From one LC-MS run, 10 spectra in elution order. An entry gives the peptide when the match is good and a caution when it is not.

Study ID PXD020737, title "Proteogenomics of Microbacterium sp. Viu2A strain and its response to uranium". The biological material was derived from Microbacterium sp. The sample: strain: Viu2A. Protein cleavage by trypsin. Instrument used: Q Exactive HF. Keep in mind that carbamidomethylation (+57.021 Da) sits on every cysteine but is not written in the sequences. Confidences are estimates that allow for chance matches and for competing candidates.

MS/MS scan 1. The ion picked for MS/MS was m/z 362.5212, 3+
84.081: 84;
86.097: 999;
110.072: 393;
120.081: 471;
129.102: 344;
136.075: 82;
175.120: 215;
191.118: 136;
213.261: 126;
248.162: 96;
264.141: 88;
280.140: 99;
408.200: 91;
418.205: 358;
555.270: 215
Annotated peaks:
86.097: L/I immonium
110.072: H immonium
120.081: F immonium
175.120: y1
280.140: b3
408.200: b4
418.205: y3
555.270: b5
Best candidate: AAHQFLNER (99%)

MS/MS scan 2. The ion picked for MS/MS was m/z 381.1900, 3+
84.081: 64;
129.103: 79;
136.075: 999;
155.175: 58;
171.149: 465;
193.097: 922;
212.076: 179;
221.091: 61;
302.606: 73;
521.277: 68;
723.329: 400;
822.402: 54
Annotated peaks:
84.081: K-NH3 immonium
129.103: y1-H2O
136.075: Y immonium
193.097: a2
221.091: b2
521.277: y4
723.329: y6
822.402: y7
Best candidate: GYVVSDKMDK (90%)

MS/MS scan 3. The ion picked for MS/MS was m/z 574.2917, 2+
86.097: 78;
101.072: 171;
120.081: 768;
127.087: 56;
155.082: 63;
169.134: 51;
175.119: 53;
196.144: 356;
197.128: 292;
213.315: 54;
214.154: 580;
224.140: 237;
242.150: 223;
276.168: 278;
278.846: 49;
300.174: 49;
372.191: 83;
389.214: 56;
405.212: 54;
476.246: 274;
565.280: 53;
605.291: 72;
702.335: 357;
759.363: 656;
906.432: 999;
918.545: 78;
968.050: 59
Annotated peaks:
86.097: L/I immonium
101.072: a1
120.081: F immonium
127.087: int GP-CO
155.082: int GP
175.119: y1
214.154: a2
224.140: b2-H2O
242.150: b2
276.168: y2
372.191: b3-NH3
389.214: b3
405.212: y3
476.246: y4
565.280: p-H2O++
605.291: y5
702.335: y6
759.363: y7
906.432: y8
Best candidate: QLFGPEAETR (99%)

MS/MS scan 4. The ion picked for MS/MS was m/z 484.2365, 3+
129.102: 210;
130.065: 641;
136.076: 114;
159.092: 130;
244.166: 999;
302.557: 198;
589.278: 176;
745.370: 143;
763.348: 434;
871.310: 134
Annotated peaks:
129.102: y1-H2O
159.092: W immonium
244.166: y2
589.278: y5
745.370: y7
763.348: b6
Best candidate: DRFWTGVTEDPK (90%)

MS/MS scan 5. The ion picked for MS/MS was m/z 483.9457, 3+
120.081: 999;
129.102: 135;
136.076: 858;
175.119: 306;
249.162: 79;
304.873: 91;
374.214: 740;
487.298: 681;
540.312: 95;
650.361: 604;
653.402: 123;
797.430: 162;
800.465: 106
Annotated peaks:
120.081: F immonium
136.076: Y immonium
175.119: y1
374.214: y3
487.298: y4
650.361: y5
653.402: b7
797.430: y6
800.465: b8
Best candidate: AKIPATAFYIAQR (90%)

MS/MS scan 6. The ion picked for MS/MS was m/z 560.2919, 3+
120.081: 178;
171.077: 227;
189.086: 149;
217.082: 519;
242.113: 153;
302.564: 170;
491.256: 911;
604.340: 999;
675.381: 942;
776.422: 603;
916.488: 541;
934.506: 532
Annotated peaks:
189.086: a2
217.082: b2
491.256: y4
604.340: y5
675.381: y6
776.422: y7
916.488: y9-H2O
934.506: y9
Best candidate: TDSTLGAVSATAITNTR (90%)

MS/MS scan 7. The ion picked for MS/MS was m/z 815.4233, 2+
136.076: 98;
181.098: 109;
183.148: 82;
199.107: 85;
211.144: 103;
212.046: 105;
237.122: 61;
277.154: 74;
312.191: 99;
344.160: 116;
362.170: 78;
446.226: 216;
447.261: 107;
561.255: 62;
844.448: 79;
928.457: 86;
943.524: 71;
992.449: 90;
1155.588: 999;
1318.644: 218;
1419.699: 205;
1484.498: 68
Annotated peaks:
136.076: Y immonium
181.098: int PT-H2O
183.148: a2
199.107: int PT
211.144: b2
312.191: b3
344.160: int PTY-H2O
362.170: int PTY
446.226: y4
561.255: y5
844.448: y8
943.524: y9
1155.588: y11
1318.644: y12
1419.699: y13
Best candidate: IPTYPDVALVDSPDK (99%)

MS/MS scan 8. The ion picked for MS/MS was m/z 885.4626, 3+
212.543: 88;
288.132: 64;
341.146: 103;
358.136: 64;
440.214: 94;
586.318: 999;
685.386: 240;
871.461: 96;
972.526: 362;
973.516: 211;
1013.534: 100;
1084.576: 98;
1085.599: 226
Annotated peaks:
288.132: int TW
341.146: int PEN
358.136: int NNE
440.214: int VPEN
586.318: y5
685.386: y6
871.461: y7
972.526: y8
1013.534: b9
1084.576: b10
1085.599: y9
Best candidate: VTDIKDDLLANNEQITWVPENVK (90%)

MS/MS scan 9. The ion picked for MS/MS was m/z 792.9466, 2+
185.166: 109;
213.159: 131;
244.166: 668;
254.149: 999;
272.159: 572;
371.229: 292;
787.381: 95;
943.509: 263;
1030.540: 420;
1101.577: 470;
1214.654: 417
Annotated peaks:
185.166: int LV-CO
213.159: int LV
244.166: y2
254.149: b3-H2O
272.159: b3
371.229: b4
943.509: y9
1030.540: y10
1101.577: y11
1214.654: y12
Best candidate: GTLVLASGIETLADPK (90%)

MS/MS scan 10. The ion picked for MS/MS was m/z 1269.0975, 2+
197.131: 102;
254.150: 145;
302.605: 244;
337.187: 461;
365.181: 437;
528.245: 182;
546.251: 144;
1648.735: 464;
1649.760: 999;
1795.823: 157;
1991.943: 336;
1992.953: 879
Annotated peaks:
254.150: int PGV
365.181: b4-H2O
528.245: b5-H2O
546.251: b5
1648.735: y14
1795.823: y15
1991.943: y17
Best candidate: EPGVYPVFPAYSDEVYSFVSER (60%)